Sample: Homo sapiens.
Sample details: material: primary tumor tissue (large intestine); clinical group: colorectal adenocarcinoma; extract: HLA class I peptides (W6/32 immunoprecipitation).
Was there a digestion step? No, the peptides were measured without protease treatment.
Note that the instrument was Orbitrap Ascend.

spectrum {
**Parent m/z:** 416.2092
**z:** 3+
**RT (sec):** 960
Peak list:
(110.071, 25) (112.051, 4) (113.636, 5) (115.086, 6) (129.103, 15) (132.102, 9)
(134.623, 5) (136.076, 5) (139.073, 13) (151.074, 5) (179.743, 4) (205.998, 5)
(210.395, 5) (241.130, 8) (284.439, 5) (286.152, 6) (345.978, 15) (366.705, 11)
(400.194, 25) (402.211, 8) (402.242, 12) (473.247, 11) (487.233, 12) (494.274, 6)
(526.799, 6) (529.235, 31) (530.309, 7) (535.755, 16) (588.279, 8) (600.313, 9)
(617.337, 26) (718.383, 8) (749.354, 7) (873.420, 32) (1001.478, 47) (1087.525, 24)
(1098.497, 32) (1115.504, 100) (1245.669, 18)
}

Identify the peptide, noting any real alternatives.
1. RENETSRQNL: 0.99

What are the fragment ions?
| m/z | ion |
|---|---|
| 132.102 | y1 +L |
| 530.309 | y4 +RQN |
| 617.337 | y5 +S |
| 718.383 | y6 +T |
| 286.152 | b2 +RE |
| 400.194 | b3 +N |
| 529.235 | b4 +E |
| 873.420 | b7 +TSR |
| 1001.478 | b8 +Q |
| 1115.504 | b9 +N |
| 600.313 | y5-NH3 |
| 1098.497 | b9-NH3 |
| 1087.525 | a9 |
| 473.247 | internal TSRQ |